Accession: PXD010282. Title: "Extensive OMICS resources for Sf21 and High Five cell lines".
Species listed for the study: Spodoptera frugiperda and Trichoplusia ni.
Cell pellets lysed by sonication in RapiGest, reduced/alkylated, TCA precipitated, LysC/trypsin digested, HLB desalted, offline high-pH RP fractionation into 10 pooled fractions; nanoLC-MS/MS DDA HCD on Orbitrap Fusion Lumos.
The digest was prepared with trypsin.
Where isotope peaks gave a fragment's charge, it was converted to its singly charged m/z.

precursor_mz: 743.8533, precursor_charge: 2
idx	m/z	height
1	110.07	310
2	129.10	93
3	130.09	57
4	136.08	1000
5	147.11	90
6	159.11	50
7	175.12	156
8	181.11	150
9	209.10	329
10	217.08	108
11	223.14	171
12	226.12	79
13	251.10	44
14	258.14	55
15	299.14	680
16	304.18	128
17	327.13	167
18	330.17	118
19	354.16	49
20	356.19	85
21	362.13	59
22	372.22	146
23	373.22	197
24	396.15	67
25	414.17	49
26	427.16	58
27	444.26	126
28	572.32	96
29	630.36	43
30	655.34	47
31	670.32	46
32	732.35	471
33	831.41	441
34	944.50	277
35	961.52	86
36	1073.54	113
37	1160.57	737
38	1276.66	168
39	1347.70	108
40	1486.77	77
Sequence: YYSELVC[+57.0215]QAPTR
Probability correct: 0.99
Modifications: carbamidomethylation on C7; Molecular formula: C65H99N17O21S; Calculated mass: 1485.6922 Da; Error: -0.1 ppm; Share of listed intensity explained: 67%; Measured neutral mass: 1485.692 Da; Order taken from the database: P10-T11
Peak labels: 136.08 immonium Y; 175.12 y1; 217.08 int SE; 251.10 int YS; 299.14 a2; 327.13 b2; 330.17 int SEL; 356.19 y3-17; 373.22 y3; 396.15 b3-18; 414.17 b3; 444.26 y4; 572.32 y5; 732.35 y6; 831.41 y7; 944.50 y8; 1073.54 y9; 1160.57 y10